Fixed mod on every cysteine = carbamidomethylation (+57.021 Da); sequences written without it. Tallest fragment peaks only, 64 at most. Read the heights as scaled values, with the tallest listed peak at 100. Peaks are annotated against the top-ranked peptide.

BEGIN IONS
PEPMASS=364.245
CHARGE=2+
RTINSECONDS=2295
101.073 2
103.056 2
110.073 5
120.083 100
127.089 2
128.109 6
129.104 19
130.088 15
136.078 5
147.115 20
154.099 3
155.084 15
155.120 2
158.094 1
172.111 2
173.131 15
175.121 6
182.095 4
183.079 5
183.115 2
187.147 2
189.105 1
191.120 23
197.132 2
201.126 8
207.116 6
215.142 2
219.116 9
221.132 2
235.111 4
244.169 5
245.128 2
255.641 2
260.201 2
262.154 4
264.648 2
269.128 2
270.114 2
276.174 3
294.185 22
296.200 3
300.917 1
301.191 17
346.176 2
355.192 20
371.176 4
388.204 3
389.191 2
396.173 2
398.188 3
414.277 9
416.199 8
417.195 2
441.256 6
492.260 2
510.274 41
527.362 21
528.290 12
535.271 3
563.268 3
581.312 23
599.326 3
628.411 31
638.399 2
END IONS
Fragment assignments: 129.104 (y1-H2O), 130.088 (y1-NH3), 147.115 (y1), 173.131 (a2), 183.115 (b2-H2O), 201.126 (b2), 244.169 (y2), 296.200 (b3-H2O), 301.191 (y3), 414.277 (y4), 527.362 (y5), 628.411 (y6)
Shortlist:
1) VTLIGPK, 99%
Mods: none; Formula: C34H62N8O9; Calculated monoisotopic mass: 726.4640 Da; Bonds covered: 6 of 6; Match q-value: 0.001; From protein: Phosphate propanoyltransferase (eutD, A0AAW9JYQ1); Position in protein: 67-73; Protein's organism: Carnobacterium maltaromaticum

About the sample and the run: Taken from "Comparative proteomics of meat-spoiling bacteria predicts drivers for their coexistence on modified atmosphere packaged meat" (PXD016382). Conditions of this sample: material: bacterial cells; medium: meat simulation medium; time: exponential growth phase. Protein cleavage by trypsin. The mass spectrometer used was Q Exactive HF-X, with HCD as the fragmentation method.